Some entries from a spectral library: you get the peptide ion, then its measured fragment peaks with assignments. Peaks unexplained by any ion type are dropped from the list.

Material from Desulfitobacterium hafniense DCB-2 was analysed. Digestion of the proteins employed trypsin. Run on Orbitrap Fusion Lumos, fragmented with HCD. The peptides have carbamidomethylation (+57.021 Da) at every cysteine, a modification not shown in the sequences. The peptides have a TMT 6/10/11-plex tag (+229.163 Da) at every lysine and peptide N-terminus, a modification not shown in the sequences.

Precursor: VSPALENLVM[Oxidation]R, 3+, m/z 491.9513
{102.055, 12} = imm E
{158.093, 4} = y1-17
{175.120, 17} = y1
{200.140, 5} = int(NL-28)
{215.140, 3} = int(LE-28)
{226.083, 6} = int(EN-18)
{228.135, 4} = int(NL)
{230.171, 20} = tag ion
{243.135, 3} = int(LE)
{244.094, 5} = int(EN)
{258.157, 10} = y2-64
{301.245, 8} = a1
{322.156, 9} = y2
{327.204, 3} = int(NLV)
{329.240, 20} = b1
{339.168, 3} = int(LEN-18)
{357.179, 3} = int(LEN)
{357.226, 22} = y3-64
{388.278, 3} = a2
{398.262, 11} = b2-18
{416.273, 54} = b2
{421.225, 14} = y3
{470.311, 12} = y4-64
{495.315, 2} = b3-18
{513.327, 3} = b3
{534.309, 4} = y4
{556.369, 31} = a4
{584.362, 100} = b4
{648.353, 9} = y5
{669.454, 9} = a5
{697.448, 21} = b5
{713.398, 22} = y6-64
{760.374, 3} = y6-17
{777.395, 3} = y6
{826.488, 11} = b6
{940.534, 5} = b7
{941.536, 5} = b7 M+1
Estimated probability: 99%

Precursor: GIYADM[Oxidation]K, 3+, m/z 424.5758
{136.076, 80} = imm Y
{230.171, 79} = tag ion
{259.198, 9} = a1
{287.193, 43} = b1
{372.283, 60} = a2
{376.278, 64} = y1
{400.278, 100} = b2
{459.315, 30} = y2-64
{523.314, 9} = y2
{535.347, 22} = a3
{563.342, 61} = b3
{574.342, 20} = y3-64
{606.384, 6} = a4
{634.378, 13} = b4
{645.379, 8} = y4-64
{749.406, 19} = b5
Estimated probability: 99%

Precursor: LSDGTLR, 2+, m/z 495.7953
{112.087, 5} = imm R-17
{157.109, 3} = y1-18
{158.093, 17} = y1-17
{175.120, 69} = y1
{230.171, 44} = tag ion
{260.089, 3} = int(SDG)
{271.178, 14} = y2-17
{288.204, 5} = y2
{315.261, 12} = a1
{343.256, 12} = b1
{361.137, 3} = int(SDGT)
{402.293, 3} = a2
{412.278, 3} = b2-18
{428.263, 5} = y4-18
{429.248, 6} = y4-17
{430.288, 12} = b2
{446.274, 100} = y4
{486.790, 8} = prec-18(2+)
{527.305, 2} = b3-18
{544.275, 4} = y5-17
{545.316, 59} = b3
{561.301, 8} = y5
{574.342, 2} = a4
{602.337, 35} = b4
{648.333, 16} = y6
{675.390, 27} = a5
{685.375, 10} = b5-18
{703.385, 48} = b5
{788.474, 6} = a6
{798.458, 2} = b6-18
{816.471, 7} = b6
Estimated probability: 99%

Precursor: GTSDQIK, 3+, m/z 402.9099
{101.072, 4} = imm Q
{230.172, 19} = tag ion
{259.198, 2} = a1
{287.194, 10} = b1
{359.252, 3} = y1-17
{360.247, 9} = a2
{370.232, 3} = b2-18
{376.279, 100} = y1
{388.242, 17} = b2
{447.280, 8} = a3
{457.264, 19} = b3-18
{475.275, 15} = b3
{489.364, 22} = y2
{572.292, 3} = b4-18
{590.303, 57} = b4
{600.396, 7} = y3-17
{690.367, 8} = a5
{700.352, 5} = b5-18
{718.362, 10} = b5
Estimated probability: 98%

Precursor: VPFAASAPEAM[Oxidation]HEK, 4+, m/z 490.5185
{110.072, 7} = imm H
{120.082, 2} = imm F
{141.067, 4} = int(AS-18)
{159.078, 4} = int(AS)
{199.109, 12} = int(PE-28)
{212.105, 10} = int(AAS-18)
{217.135, 3} = int(PF-28)
{227.105, 19} = int(PE)
{230.116, 2} = int(AAS)
{230.172, 30} = tag ion
{245.131, 3} = int(PF)
{267.111, 2} = int(HE)
{298.143, 18} = int(APE)
{301.247, 21} = a1
{316.169, 2} = int(PFA)
{321.696, 23} = y3(2+)
{329.242, 100} = b1
{362.857, 6} = y7(3+)
{363.215, 7} = y4-64(2+)
{376.280, 27} = y1
{395.214, 4} = y4(2+)
{398.734, 11} = y5-64(2+)
{426.296, 7} = b2
{430.733, 8} = y5(2+)
{445.180, 4} = int(PEAM[Oxidation])
{463.256, 5} = y6-64(2+)
{486.250, 3} = y6-18(2+)
{487.313, 3} = y2-18
{495.255, 4} = y6(2+)
{505.324, 30} = y2
{511.783, 28} = y7-64(2+)
{543.782, 20} = y7(2+)
{545.371, 10} = a3
{547.302, 3} = y8-64(2+)
{573.366, 52} = b3
{579.301, 2} = y8(2+)
{590.818, 2} = y9-64(2+)
{616.409, 6} = a4
{622.818, 2} = y9(2+)
{642.384, 21} = y3
{644.404, 32} = b4
{715.442, 6} = b5
{725.422, 8} = y4-64
{784.464, 6} = b6-18
{789.421, 2} = y4
{796.460, 5} = y5-64
{802.475, 2} = b6
{925.503, 2} = y6-64
{1022.557, 2} = y7-64
Estimated probability: 99%

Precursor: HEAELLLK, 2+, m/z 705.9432
{110.072, 66} = imm H
{230.171, 100} = tag ion
{367.232, 15} = b1
{376.278, 42} = y1
{489.362, 14} = y2
{496.273, 27} = b2
{696.353, 30} = b4
{715.529, 14} = y4
{809.438, 24} = b5
{915.612, 22} = y6
{922.523, 19} = b6
{1035.609, 14} = b7
{1044.655, 15} = y7
Estimated probability: 99%